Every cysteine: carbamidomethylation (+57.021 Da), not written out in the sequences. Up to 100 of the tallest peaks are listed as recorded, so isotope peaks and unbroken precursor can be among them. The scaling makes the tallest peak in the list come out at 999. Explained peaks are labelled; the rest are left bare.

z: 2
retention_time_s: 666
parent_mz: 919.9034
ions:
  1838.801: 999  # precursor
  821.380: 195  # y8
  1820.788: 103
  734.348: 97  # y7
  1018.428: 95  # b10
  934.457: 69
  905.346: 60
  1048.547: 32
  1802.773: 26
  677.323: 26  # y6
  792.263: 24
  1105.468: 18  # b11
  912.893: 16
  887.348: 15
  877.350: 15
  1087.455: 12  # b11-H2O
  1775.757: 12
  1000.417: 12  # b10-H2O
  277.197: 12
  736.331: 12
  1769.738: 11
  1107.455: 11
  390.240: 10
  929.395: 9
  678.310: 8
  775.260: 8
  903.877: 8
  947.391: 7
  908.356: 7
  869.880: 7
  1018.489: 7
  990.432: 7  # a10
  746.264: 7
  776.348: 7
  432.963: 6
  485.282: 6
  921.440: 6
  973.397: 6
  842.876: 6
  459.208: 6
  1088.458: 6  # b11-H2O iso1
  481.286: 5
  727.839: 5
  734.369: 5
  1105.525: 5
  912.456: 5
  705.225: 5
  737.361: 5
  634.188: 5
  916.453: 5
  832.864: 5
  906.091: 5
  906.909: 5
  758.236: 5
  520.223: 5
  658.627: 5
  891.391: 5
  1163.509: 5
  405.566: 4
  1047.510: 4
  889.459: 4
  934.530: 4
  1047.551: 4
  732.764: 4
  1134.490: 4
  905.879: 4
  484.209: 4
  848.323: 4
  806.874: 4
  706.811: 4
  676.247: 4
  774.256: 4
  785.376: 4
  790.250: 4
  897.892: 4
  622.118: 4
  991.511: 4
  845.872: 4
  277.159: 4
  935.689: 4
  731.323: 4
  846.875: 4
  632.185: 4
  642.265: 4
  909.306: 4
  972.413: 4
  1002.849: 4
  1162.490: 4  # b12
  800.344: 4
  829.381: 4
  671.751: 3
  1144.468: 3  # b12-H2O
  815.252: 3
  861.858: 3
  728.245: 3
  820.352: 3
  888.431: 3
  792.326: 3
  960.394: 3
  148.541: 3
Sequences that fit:
1. EGGKDACKGDSGGP(+15.99)LSCK [35%]
Measured neutral mass: 1837.792 Da

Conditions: Taxon: Homo sapiens. For digestion, trypsin was used. MS instrument: timsTOF Pro | fragmentation: CID.